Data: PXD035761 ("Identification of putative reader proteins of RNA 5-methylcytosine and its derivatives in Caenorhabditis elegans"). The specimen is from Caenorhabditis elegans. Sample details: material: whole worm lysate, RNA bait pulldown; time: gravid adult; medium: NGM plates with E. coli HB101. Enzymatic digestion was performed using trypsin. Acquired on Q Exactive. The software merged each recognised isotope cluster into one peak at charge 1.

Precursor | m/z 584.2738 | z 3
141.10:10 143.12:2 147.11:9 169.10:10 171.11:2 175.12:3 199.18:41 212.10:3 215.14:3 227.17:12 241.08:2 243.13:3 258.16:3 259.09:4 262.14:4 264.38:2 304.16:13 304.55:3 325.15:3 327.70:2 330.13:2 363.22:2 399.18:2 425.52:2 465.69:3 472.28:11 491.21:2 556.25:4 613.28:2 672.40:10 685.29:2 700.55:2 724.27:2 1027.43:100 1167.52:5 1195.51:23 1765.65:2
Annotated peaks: 141.10 = int AP-CO, 169.10 = int AP, 175.12 = y1, 199.18 = a2, 212.10 = int PN, 215.14 = int IE-CO, 227.17 = b2, 241.08 = int EE-H2O, 243.13 = int IE, 259.09 = int EE, 304.16 = y2, 330.13 = int EEA, 465.69 = y7²⁺, 556.25 = y4, 685.29 = y5, 724.27 = int PNMEHD, 1027.43 = y8, 1195.51 = y10
Match: IIEEAPAPNMEHDT[Formyl]R 0.90
Chemical formula: C73H115N21O27S | Calculated monoisotopic mass: 1749.7992 Da | Precursor error: +0.2 ppm | Bonds covered: 8 of 14 | Protein's organism: Caenorhabditis elegans | Measured neutral mass: 1749.800 Da